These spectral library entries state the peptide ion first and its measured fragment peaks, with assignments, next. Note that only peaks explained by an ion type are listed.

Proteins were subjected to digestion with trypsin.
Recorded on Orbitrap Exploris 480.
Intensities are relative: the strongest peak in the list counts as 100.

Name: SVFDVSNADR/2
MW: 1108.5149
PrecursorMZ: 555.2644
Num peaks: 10
120.081 26 Imm-F
159.113 60 a2
175.119 10 y1
187.108 23 b2
453.209 12 y8-H2O++
475.226 7 y4
562.258 44 y5
661.326 47 y6
776.353 49 y7
923.421 100 y8
Est. probability: 0.99

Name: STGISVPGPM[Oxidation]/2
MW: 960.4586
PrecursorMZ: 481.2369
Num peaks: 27
127.087 2 internal-PG-CO
155.081 4 internal-PG
159.077 1 internal-TG
161.092 10 a2
166.053 4 y1
171.077 4 b2-H2O
189.087 8 b2
199.108 4 y2-CH4SO
228.098 11 b3-H2O
240.134 2 internal-GIS-H2O
246.108 6 b3
252.134 1 internal-PGP
256.129 2 y3-CH4SO
258.145 2 internal-GIS
263.106 32 y2
302.117 1 y3-H2O
320.128 14 y3
331.198 5 a4
341.182 2 b4-H2O
353.182 6 y4-CH4SO
359.193 2 b4
399.169 2 y4-H2O
417.181 100 y4
428.214 3 b5-H2O
446.224 1 b5
516.249 4 y5
527.283 2 b6-H2O
Est. probability: 0.98